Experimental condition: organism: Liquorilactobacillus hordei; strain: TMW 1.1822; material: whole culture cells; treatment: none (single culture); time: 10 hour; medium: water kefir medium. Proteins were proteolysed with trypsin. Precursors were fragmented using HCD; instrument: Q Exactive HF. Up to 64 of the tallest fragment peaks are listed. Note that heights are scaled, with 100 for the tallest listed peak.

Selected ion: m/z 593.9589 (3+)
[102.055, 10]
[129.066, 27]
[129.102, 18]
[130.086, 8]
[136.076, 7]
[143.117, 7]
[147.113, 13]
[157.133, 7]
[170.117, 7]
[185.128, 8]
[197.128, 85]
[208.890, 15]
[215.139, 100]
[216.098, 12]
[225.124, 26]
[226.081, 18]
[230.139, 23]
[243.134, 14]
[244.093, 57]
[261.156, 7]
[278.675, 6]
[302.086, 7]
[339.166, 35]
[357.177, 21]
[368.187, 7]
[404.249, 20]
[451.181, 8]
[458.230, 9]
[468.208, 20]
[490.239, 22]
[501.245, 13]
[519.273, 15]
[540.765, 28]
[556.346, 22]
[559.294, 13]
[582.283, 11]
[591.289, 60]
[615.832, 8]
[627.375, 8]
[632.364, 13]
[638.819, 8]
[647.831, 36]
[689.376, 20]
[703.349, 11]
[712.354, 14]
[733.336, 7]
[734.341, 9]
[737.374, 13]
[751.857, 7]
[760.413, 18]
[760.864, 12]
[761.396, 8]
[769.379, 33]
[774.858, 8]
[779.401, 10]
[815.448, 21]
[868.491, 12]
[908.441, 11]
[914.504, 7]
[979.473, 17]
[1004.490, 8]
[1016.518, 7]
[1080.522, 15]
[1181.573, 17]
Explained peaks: 215.139 is a2 | 591.289 is y10^2+ | 244.093 is NE internal | 647.831 is y11^2+ | 339.166 is b3-H2O | 769.379 is y13^2+ | 540.765 is y9^2+ | 225.124 is b2-H2O | 490.239 is y8^2+ | 357.177 is b3 | 404.249 is y3 | 468.208 is b4-H2O | 129.102 is y1-H2O | 226.081 is NE-H2O internal | 1181.573 is y10 | 979.473 is y8 | 1080.522 is y9 | 519.273 is y4 | 712.354 is y12^2+ | 243.134 is b2 | 147.113 is y1 | 632.364 is y5 | 737.374 is y13-CH4SO^2+ | 559.294 is y10-CH4SO^2+ | 216.098 is NE-CO internal | 760.864 is y13-NH3^2+ | 582.283 is b5-NH3 | 908.441 is y7 | 703.349 is y12-H2O^2+ | 779.401 is y6 | 102.055 is a1 | 761.396 is y6-H2O | 615.832 is y11-CH4SO^2+ | 638.819 is y11-H2O^2+ | 130.086 is y1-NH3 | 1016.518 is y9-CH4SO
Best candidate: EINELTTAEM[Oxidation]LDKEK, high, 99%
Molecular formula: C74H126N18O30S | Mass error: -3.3 ppm | Intensity explained: 66% | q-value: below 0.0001 | From protein: Large ribosomal subunit protein uL29 (rpmC, A0A3Q8C8K8) | Taxon: Liquorilactobacillus hordei | Measured neutral mass: 1778.855 Da | Residues whose order the peaks leave open: E1-I2, K13-E14